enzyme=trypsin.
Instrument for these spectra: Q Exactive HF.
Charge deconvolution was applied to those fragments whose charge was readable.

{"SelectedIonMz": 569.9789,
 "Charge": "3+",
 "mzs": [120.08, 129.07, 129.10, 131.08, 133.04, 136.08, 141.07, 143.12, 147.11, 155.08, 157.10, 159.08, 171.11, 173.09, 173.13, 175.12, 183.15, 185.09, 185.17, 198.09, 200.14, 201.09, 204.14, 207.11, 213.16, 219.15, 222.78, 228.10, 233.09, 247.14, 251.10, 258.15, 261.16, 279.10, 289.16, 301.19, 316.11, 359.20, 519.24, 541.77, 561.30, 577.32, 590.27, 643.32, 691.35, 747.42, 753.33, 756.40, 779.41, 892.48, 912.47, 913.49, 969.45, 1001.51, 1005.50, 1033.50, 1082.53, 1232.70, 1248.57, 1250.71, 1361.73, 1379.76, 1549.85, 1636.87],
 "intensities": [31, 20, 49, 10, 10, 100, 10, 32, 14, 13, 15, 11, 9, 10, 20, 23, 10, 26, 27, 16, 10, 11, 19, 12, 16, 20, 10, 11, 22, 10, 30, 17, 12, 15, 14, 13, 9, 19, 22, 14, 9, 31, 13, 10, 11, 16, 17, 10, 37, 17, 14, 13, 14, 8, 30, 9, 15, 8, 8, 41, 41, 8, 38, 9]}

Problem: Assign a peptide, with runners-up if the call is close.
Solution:
1. ASGIEPLKHTIDELGK [0.99]

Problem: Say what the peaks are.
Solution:
129.10: y1-H2O+
131.08: a2+
141.07: b2-H2O+
147.11: y1+
159.08: b2+
198.09: b3-H2O+
204.14: y2+
561.30: y5+
577.32: y10++
912.47: y8+
1232.70: y11-H2O+
1250.71: y11+
1361.73: y12-H2O+
1379.76: y12+
1549.85: y14+
1636.87: y15+

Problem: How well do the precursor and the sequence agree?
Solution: Against the calculated m/z of 569.9807, the error is -3.2 ppm.

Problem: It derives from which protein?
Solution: Endothelin-converting enzyme (BJF96_g6843, A0A444RT65), residues 171 to 186.

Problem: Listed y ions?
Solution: y1, y2, y5, y8, y10, y11, y12, y14 and y15.